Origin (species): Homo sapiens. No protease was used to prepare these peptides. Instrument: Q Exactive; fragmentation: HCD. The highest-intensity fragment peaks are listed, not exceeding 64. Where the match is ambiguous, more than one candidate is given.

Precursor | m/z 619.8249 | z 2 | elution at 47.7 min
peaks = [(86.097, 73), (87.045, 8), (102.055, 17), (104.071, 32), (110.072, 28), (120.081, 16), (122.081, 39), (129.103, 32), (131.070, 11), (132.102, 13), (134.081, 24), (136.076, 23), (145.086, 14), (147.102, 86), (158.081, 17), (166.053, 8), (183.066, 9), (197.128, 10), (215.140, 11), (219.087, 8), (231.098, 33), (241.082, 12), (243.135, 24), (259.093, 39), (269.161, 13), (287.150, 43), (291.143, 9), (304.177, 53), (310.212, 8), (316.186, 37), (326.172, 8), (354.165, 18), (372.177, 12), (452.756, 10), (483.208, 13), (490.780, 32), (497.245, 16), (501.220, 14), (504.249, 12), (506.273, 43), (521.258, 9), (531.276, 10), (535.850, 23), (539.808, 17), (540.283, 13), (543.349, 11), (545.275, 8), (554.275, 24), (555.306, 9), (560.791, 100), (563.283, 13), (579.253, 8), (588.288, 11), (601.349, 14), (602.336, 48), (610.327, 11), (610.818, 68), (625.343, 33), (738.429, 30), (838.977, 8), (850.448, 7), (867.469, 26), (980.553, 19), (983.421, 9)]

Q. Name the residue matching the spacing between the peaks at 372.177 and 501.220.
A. A residue mass of 129.043, that of glutamate (E), matches the observed gap of 129.043.

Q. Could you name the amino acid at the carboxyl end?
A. Leucine or isoleucine, i.e. L/I.

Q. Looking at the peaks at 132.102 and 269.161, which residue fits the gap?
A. The match is histidine (H): gap 137.059, residue mass 137.059.

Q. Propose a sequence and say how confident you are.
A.
1) EELEIKNNHL [very high, 99%]

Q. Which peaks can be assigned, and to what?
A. 86.097 imm. L/I, 102.055 a1, 110.072 imm. H, 132.102 y1, 231.098 a2, 241.082 b2-H2O, 259.093 b2, 269.161 y2, 354.165 b3-H2O, 372.177 b3, 483.208 b4-H2O, 490.780 y8++, 497.245 y4, 501.220 b4, 545.275 b9-H2O++, 554.275 b9++, 555.306 y9++, 610.818 prec-H2O++, 625.343 y5, 738.429 y6, 850.448 y7-NH3, 867.469 y7, 980.553 y8

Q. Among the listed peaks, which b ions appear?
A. b2, b3, b4 and b9.

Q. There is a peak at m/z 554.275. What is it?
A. m/z 554.275 is b9++: the first 9 residues (EELEIKNNH), charge 2+.